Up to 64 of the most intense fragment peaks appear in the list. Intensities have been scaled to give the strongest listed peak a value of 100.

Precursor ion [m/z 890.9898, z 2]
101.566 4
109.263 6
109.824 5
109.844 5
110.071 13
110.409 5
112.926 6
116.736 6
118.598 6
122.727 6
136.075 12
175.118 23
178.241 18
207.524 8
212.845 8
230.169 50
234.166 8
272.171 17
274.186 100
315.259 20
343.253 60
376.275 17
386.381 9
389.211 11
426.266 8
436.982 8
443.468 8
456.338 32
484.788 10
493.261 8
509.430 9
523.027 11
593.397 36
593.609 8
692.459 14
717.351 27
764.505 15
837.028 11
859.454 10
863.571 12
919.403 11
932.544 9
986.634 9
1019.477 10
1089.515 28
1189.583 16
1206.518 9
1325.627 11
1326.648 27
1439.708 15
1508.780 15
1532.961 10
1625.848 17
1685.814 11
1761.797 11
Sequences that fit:
- (tmt)-LLHVAVSDVNDDVR (99%)
Modifications: a TMT 6/10/11-plex tag on the N-terminus
Mass error: -1.8 ppm
Explained intensity: 51%
Bonds covered: 9 of 13
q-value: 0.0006
Taxon: Felis catus
Observed mass: 1779.965 Da
Order taken from the database: A5-V6, S7-D8, V9-D11
Peak assignments: 274.19 y2, 343.25 b1, 230.17 intact tag, 593.40 b3, 456.34 b2, 1089.52 y10, 717.35 y6, 175.12 y1, 315.26 a1, 692.46 b4, 110.07 immonium H, 919.40 y8, 1325.63 y12, 389.21 y3

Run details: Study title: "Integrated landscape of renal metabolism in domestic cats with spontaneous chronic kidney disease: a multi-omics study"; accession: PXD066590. Taxon: Felis catus. Sample conditions: material: kidney cortex. Digestion of the proteins employed trypsin. The data come from Orbitrap Fusion Lumos.